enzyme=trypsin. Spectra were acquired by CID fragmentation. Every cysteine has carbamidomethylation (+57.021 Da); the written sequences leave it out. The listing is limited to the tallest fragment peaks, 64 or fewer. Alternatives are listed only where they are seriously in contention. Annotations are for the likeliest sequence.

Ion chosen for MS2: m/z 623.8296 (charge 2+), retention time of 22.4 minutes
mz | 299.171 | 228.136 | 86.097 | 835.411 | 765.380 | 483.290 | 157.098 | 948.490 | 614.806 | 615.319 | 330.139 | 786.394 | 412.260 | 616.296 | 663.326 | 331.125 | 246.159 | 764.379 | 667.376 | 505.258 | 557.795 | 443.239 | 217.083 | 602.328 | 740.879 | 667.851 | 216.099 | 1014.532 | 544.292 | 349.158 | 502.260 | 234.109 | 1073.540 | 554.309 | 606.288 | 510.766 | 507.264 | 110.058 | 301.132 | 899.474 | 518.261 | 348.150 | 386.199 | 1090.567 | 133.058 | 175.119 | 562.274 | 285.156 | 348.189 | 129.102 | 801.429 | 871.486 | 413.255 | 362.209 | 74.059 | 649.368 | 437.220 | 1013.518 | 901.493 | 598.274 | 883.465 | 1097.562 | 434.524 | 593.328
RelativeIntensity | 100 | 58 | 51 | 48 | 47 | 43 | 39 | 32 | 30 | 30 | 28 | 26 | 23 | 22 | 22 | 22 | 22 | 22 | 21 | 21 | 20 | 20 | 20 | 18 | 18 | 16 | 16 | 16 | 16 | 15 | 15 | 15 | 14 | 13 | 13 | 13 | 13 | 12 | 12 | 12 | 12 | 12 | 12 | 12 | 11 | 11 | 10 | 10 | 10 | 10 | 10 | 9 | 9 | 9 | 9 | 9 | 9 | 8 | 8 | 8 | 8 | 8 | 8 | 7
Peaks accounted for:
  175.12 y1
  246.16 y2
  505.26 y4
  562.27 y5
  663.33 y6
  764.38 y7
  835.41 y8
  948.49 y9
  1090.57 y11
  157.10 b1
  228.14 b2
  299.17 b3
  412.26 b4
  483.29 b5
  1073.54 y11-17
  667.38 b7-18
  129.10 a1
  615.32 parent-17^2
  74.06 T immonium
  86.10 L/I immonium
Proposed sequence: (+43.01)-IAALATTGQMAR
Conf.: high
Chemical formula: C51H91N17O17S | Calculated mass: 1245.6500 Da | Precursor error: -4.3 ppm | Matched intensity: 48% | Bond coverage: 10 of 11 | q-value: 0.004 | Stretches of unproven order: Q9-M10